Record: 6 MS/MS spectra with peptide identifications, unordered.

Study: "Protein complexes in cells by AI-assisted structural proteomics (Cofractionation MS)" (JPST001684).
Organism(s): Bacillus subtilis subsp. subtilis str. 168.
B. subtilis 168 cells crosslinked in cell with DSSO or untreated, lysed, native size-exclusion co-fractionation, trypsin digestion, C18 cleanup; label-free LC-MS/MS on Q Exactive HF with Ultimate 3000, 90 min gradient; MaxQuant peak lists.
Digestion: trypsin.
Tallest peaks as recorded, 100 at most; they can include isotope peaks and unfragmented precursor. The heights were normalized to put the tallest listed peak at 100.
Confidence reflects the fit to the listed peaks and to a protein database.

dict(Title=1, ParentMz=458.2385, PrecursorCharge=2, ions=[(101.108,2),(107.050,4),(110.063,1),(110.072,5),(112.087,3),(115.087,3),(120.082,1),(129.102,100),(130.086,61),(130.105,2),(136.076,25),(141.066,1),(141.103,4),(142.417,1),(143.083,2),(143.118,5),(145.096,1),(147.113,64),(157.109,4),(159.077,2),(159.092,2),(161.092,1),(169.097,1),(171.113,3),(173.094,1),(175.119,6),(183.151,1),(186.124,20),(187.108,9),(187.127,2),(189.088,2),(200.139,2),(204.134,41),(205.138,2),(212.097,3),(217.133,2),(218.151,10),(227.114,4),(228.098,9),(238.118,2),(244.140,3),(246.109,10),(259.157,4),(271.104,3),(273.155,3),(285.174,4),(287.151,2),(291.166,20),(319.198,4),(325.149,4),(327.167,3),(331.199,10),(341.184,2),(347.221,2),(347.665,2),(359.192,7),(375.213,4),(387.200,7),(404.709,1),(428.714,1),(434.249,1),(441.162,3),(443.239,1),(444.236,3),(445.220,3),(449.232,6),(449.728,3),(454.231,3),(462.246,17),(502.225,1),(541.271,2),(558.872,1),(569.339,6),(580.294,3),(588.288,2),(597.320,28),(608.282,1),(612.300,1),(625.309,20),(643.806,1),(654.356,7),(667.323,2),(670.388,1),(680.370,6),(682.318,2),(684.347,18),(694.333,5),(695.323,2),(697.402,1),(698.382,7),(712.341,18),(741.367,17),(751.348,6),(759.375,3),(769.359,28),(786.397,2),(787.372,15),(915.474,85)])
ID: RFASYSGK
Confidence in the match: confident
Not ruled out: none in contention
PTMs: none | Error: +1.6 ppm | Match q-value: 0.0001 | Measured neutral mass: 914.462 Da | Residues the ladder does not order: none
Fragment assignments:
y1-H2O	129.102
precursor	915.474
y1	147.113
y1-NH3	130.086
y2	204.134
b7	769.359
imm Y	136.076
y3	291.166
b5	625.309
y2-H2O	186.124
a6	684.347
b6	712.341
b4	462.246
a7	741.367
y2-NH3	187.108
b7-H2O	751.348
precursor-H2O++	449.232
b6-H2O	694.333
b3	375.213
b4-NH3	445.220
precursor-NH3++	449.728
y3-H2O	273.155
b4-H2O	444.236
y4	454.231
y7	759.375
imm R-NH3	112.087
imm K	101.108
y1-H2O M+1	130.105
b2-NH3	287.151
a3	347.221
y2 M+1	205.138
b6-H2O++	347.665
internal AS	159.077
y2-H2O M+1	187.127
a4	434.249
imm F	120.082
y6	612.300
b5-NH3	608.282
internal AS-H2O	141.066

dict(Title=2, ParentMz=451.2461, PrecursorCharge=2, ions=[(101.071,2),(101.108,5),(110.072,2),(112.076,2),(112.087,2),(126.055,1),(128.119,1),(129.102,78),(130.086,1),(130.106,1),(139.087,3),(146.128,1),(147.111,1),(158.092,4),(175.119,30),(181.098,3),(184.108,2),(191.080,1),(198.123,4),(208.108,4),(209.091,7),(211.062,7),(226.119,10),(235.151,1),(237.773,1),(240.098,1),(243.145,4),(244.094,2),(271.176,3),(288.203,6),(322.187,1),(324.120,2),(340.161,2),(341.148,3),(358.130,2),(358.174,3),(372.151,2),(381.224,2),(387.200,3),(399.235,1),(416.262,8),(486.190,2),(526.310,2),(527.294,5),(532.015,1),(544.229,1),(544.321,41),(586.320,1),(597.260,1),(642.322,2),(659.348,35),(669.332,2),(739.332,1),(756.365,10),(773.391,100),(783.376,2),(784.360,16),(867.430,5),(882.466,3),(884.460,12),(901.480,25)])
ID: KNDQQIR
Confidence in the match: confident
Not ruled out: none in contention
PTMs: none | Error: -0.1 ppm | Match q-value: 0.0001 | Measured neutral mass: 900.478 Da | Residues the ladder does not order: none
Fragment assignments:
y6	773.391
y4	544.321
y5	659.348
y1	175.119
y6-NH3	756.365
b2-NH3	226.119
y3	416.262
y2	288.203
a1	101.108
y4-NH3	527.294
y1-NH3	158.092
b2	243.145
y2-NH3	271.176
b3	358.174
y6++	387.200
b3-NH3	341.148
imm R-NH3	112.087
imm Q	101.071
internal DQ	244.094
y4-H2O	526.310
b3-H2O	340.161
y5-NH3	642.322
internal DQQ	372.151
y3-NH3	399.235
b5-NH3	597.260

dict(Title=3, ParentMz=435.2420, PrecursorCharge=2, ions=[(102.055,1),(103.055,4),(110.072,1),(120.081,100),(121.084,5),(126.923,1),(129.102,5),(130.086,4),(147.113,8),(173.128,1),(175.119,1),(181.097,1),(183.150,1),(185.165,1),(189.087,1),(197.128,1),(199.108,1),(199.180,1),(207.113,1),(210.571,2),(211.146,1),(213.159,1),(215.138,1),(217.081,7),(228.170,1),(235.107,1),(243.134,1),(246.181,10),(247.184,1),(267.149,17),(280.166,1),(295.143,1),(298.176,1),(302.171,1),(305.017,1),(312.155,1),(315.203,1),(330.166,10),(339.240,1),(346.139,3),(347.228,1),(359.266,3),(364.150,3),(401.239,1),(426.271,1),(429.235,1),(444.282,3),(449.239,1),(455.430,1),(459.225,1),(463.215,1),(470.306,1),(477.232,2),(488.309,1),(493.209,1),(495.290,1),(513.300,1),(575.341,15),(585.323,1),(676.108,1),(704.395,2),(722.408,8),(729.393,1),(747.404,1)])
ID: FFSEIVK
Confidence in the match: confident
Not ruled out: none in contention
PTMs: none | Error: -0.0 ppm | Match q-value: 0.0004 | Measured neutral mass: 868.469 Da | Residues the ladder does not order: none
Fragment assignments:
imm F	120.081
a2	267.149
y5	575.341
y2	246.181
internal SEI	330.166
y6	722.408
y1	147.113
internal SE	217.081
y1-H2O	129.102
imm F M+1	121.084
y1-NH3	130.086
y3	359.266
internal FSE	364.150
internal FSE-H2O	346.139
internal FSEI	477.232
y6-H2O	704.395
b2	295.143
y2-H2O	228.170
internal SEIV	429.235
internal IV-CO	185.165
internal FS	235.107
internal EI	243.134
internal SE-CO	189.087
y4	488.309
y2 M+1	247.184
internal IV	213.159
internal FS-CO	207.113
b4-H2O	493.209
imm E	102.055
internal SEI-H2O	312.155
internal EI-CO	215.138

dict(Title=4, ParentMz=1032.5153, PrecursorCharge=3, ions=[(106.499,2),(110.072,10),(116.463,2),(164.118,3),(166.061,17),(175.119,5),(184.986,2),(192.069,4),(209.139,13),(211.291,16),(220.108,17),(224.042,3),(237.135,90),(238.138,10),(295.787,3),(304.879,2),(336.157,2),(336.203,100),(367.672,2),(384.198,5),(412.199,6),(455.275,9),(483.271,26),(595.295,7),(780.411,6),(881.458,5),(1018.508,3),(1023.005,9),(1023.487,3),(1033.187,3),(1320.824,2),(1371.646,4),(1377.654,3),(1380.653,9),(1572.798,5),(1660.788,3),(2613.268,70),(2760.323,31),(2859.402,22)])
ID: VHVFPVQEDGSLQSPVSEAAHTGKGPHER
Confidence in the match: fairly confident
Not ruled out: none in contention
PTMs: none | Error: +0.6 ppm | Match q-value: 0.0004 | Measured neutral mass: 3094.524 Da | Residues the ladder does not order: V1-H2, P5-D9, G10-S14, P15-A20, G23-K24, G25-E28
Fragment assignments:
b3	336.203
b2	237.135
y25	2613.268
y26	2760.323
b4	483.271
y27	2859.402
a2	209.139
imm H	110.072
b2 M+1	238.138
a4	455.275
y20++	1023.005
y5	595.295
y7	780.411
y1	175.119
y8	881.458
y15	1572.798
y9	1018.508

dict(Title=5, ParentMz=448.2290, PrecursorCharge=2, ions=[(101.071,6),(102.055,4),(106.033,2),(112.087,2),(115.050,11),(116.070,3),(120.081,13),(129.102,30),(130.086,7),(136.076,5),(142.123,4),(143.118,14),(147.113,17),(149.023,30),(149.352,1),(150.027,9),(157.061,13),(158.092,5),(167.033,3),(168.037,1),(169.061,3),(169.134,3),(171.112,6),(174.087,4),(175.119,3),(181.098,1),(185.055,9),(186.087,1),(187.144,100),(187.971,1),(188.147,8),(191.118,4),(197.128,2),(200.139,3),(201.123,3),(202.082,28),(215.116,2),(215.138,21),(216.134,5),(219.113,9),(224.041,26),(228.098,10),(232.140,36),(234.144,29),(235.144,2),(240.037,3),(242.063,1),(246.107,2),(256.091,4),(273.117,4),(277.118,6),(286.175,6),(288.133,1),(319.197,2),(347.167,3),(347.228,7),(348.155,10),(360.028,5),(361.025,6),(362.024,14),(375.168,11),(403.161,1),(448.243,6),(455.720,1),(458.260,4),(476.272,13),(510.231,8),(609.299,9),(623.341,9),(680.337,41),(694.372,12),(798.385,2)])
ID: SNAFEISK
Confidence in the match: confident
Not ruled out: none in contention
PTMs: none | Error: -1.4 ppm | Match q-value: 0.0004 | Measured neutral mass: 894.443 Da | Residues the ladder does not order: S1-N2
Fragment assignments:
y1-H2O	129.102
y2	234.144
b2	202.082
y1	147.113
imm F	120.081
y4	476.272
y6	694.372
internal AFE	348.155
y5	623.341
b2-NH3	185.055
y3	347.228
y1-NH3	130.086
y2-H2O	216.134
b3-NH3	256.091
a2	174.087
b3	273.117
y4-H2O	458.260
imm E	102.055
b4-NH3	403.161

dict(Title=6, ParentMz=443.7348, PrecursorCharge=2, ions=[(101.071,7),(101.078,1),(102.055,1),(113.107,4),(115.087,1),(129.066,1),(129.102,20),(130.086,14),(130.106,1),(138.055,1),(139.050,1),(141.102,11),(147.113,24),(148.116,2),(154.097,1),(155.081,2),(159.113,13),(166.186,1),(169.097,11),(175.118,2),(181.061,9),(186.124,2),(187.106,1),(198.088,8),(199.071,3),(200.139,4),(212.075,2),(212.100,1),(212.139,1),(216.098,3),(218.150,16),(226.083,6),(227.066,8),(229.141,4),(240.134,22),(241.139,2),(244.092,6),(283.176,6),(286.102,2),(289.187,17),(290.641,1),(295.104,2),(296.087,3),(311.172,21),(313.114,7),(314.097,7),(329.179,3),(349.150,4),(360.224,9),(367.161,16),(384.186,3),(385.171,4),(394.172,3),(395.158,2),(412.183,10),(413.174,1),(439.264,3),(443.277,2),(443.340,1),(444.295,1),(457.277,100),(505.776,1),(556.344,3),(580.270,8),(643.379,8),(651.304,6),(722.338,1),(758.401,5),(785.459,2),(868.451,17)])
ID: QDSVPAAAK
Confidence in the match: confident
Not ruled out: none in contention
PTMs: none | Error: -0.6 ppm | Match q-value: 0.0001 | Measured neutral mass: 885.455 Da | Residues the ladder does not order: none
Fragment assignments:
y5	457.277
y1	147.113
internal PAA	240.134
internal PAAA	311.172
y1-H2O	129.102
y3	289.187
y2	218.150
y1-NH3	130.086
internal SV-CO	159.113
internal PA	169.097
internal PA-CO	141.102
b4-H2O	412.183
y4	360.224
y7	643.379
b6-H2O	580.270
b2-NH3	227.066
b3-NH3	314.097
a1	101.071
b3-H2O	313.114
b7-H2O	651.304
b2	244.092
b2-H2O	226.083
y8	758.401
y5++	229.141
y2-H2O	200.139
y6	556.344
a2	216.098
internal PAA M+1	241.139
y1 M+1	148.116
internal SV	187.106
y1-H2O M+1	130.106